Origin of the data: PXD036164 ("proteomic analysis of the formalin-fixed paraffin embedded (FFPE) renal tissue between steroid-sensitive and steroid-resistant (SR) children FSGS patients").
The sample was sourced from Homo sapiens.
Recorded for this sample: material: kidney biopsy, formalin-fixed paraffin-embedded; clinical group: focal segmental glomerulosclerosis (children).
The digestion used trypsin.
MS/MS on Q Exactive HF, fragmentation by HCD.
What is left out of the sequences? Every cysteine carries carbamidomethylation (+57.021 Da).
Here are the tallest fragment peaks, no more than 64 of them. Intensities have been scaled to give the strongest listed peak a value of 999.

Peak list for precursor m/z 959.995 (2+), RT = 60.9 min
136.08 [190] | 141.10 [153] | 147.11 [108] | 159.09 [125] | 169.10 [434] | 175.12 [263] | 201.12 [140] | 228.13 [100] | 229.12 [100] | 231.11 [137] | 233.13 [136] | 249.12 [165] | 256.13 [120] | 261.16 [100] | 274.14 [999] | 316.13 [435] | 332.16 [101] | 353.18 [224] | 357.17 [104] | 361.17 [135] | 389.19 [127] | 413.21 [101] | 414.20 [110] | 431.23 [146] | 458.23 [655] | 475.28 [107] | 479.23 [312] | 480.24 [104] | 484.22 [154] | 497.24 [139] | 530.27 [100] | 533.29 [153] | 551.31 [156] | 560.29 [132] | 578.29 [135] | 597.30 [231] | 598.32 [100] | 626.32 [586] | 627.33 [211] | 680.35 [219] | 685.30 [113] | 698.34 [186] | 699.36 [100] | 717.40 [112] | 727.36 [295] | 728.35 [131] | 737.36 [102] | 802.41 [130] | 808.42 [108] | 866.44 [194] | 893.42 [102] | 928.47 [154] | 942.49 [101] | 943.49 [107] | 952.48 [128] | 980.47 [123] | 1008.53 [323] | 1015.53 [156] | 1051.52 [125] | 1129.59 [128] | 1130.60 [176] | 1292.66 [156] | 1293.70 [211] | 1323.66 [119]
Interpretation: FTFTVPAM[Oxidation]PALTPAPSPAS
Assignment confidence: almost certain
PTMs: oxidation on M8
Calculated monoisotopic mass: 1917.9546 Da
Bond coverage: 9 of 18
Protein match: N-acyl-aromatic-L-amino acid amidohydrolase (carboxylate-forming) (ACY3, Q96HD9)
Location: 301-319
Order taken from the database: F1-T2, F3-T4, P6-M8, P9-L11, P13-A14, P17-S19
Fragment ions:
136.08 [190] [?] | 141.10 [153] [?] | 147.11 [108] [?] | 159.09 [125] [?] | 169.10 [434] [?] | 175.12 [263] [?] | 201.12 [140] [?] | 228.13 [100] [?] | 229.12 [100] [?] | 231.11 [137] [b2-H2O] | 233.13 [136] [?] | 249.12 [165] [b2] | 256.13 [120] [y3-H2O] | 261.16 [100] [?] | 274.14 [999] [y3] | 316.13 [435] [int. PAM[Oxidation]] | 332.16 [101] [?] | 353.18 [224] [int. PAPS] | 357.17 [104] [?] | 361.17 [135] [y4] | 389.19 [127] [?] | 413.21 [101] [?] | 414.20 [110] [?] | 431.23 [146] [?] | 458.23 [655] [y5] | 475.28 [107] [?] | 479.23 [312] [b4-H2O] | 480.24 [104] [?] | 484.22 [154] [int. PAM[Oxidation]PA] | 497.24 [139] [b4] | 530.27 [100] [?] | 533.29 [153] [?] | 551.31 [156] [?] | 560.29 [132] [?] | 578.29 [135] [b5-H2O] | 597.30 [231] [int. PAM[Oxidation]PAL] | 598.32 [100] [?] | 626.32 [586] [y7] | 627.33 [211] [?] | 680.35 [219] [?] | 685.30 [113] [?] | 698.34 [186] [?] | 699.36 [100] [?] | 717.40 [112] [?] | 727.36 [295] [y8] | 728.35 [131] [?] | 737.36 [102] [?] | 802.41 [130] [?] | 808.42 [108] [?] | 866.44 [194] [?] | 893.42 [102] [b8-H2O] | 928.47 [154] [?] | 942.49 [101] [?] | 943.49 [107] [?] | 952.48 [128] [?] | 980.47 [123] [?] | 1008.53 [323] [y11] | 1015.53 [156] [b10-CH4SO] | 1051.52 [125] [?] | 1129.59 [128] [?] | 1130.60 [176] [?] | 1292.66 [156] [?] | 1293.70 [211] [?] | 1323.66 [119] [y14]